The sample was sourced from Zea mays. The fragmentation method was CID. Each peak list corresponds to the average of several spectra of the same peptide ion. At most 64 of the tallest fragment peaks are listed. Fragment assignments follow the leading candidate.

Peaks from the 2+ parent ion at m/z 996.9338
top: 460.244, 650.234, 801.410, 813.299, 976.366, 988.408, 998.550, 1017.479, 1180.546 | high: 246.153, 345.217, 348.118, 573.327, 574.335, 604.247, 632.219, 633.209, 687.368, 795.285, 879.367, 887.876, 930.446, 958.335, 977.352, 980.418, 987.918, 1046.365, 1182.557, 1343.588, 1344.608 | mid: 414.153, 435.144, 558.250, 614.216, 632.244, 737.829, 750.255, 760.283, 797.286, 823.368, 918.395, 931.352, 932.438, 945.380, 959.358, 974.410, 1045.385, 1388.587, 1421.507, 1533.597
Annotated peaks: 1017.479: y9 | 813.299: b7 | 988.408: p-NH3++ | 976.366: b8 | 460.244: y4 | 1180.546: y10 | 650.234: b6 | 801.410: y7 | 887.876: y15++ | 795.285: b7-H2O | 879.367: y15-NH3++ | 345.217: y3 | 687.368: y6 | 1344.608: y11 13C | 930.446: y8 | 348.118: b3 | 1343.588: y11 | 632.219: b6-H2O | 246.153: y2 | 987.918: p-H2O++ | 1046.365: b9-NH3 | 958.335: b8-H2O | 573.327: y5 | 633.209: b6-NH3 | 823.368: y14++ | 435.144: b4 | 414.153: int. YYS | 1533.597: b13 | 1045.385: b9-H2O
Interpretation: SMESSQYYSENNIDVAR 99%
Elemental formula: C82H125N23O33S; Theoretical neutral mass: 1991.8531 Da; Order not shown by the fragments: S1-M2, S5-Q6, A16-R17